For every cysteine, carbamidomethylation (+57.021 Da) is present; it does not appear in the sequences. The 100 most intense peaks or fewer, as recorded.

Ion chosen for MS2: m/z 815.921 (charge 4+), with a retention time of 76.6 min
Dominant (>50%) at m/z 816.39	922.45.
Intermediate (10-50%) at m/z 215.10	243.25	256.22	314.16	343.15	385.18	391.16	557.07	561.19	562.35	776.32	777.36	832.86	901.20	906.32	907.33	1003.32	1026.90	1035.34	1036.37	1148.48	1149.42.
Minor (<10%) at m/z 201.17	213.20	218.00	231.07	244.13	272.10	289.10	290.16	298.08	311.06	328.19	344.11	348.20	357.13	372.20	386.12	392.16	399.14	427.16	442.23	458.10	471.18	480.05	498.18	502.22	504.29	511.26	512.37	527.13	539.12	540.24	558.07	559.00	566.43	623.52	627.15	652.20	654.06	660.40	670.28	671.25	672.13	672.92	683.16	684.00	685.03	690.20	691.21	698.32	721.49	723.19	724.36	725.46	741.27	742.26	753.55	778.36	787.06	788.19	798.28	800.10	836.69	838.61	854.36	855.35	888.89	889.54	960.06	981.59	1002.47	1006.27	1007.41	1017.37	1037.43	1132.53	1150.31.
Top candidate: TLENVLAIYNNPVMVVGDAVIEESEGITDR
Match confidence: 90%
Molecular formula: C141H230N36O50S | Calculated mass: 3259.6282 Da | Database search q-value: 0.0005 | Protein match: Uncharacterized protein YxbC (yxbC, P46327) | Organism: Bacillus subtilis | Precursor neutral mass: 3259.655 Da | Residues whose order the peaks leave open: T1-L2, E3-N4, V5-L6, Y9-P12, V13-V20, E23-S24, T28-R30
Peaks accounted for: 391.16 y3, 504.29 y4, 561.19 y5, 690.20 y6, 906.32 y8, 1035.34 y9, 1148.48 y10, 960.06 y18++, 215.10 b2, 458.10 b4, 670.28 b6, 741.27 b7, 854.36 b8, 272.10 y2-H2O, 724.36 b7-NH3, 392.16 y3 isotope, 562.35 y5 isotope, 691.21 y6 isotope, 1036.37 y9 isotope, 1149.42 y10 isotope

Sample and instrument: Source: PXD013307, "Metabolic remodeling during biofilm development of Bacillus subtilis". Biological source: Bacillus subtilis subsp. subtilis NCIB 3610 = ATCC 6051 = DSM 10. The sample: strain: NCIB 3610; material: pellicle biofilm cells; time: 28 h. The digestion used trypsin. Fragmentation technique: HCD. Expect fragment mass errors of up to 0.5 m/z.